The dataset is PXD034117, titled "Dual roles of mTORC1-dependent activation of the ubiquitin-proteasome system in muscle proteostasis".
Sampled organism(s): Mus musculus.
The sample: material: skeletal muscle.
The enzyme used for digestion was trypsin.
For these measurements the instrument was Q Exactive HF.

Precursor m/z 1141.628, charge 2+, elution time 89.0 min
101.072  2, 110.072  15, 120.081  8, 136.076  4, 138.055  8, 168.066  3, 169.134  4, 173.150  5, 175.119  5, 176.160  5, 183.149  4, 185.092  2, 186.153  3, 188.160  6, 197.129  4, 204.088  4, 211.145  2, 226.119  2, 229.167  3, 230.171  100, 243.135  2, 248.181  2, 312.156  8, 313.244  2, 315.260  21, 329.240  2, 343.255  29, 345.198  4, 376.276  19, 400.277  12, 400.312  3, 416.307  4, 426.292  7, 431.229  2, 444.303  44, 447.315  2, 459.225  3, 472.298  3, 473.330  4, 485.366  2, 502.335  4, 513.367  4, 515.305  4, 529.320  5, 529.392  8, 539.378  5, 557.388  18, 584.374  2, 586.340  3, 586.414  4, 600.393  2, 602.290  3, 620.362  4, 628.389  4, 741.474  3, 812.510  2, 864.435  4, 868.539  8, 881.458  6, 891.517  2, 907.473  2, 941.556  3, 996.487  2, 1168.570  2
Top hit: (tmt)-ITLPVDFVTADK(tmt)FDEN (80%)
Peak assignments: y5 = 881.458; y6 = 996.487; y8 = 1168.570; b1 = 343.255; b2 = 444.303; b3 = 557.388; b6 = 868.539; y5-NH3 = 864.435; b2-H2O = 426.292; b3-H2O = 539.378; a1 = 315.260; a2 = 416.307; a3 = 529.392; internal PVD = 312.156; internal PVDF = 459.225; internal DK(tmt)F = 620.362; immonium F = 120.081; tag ion = 230.171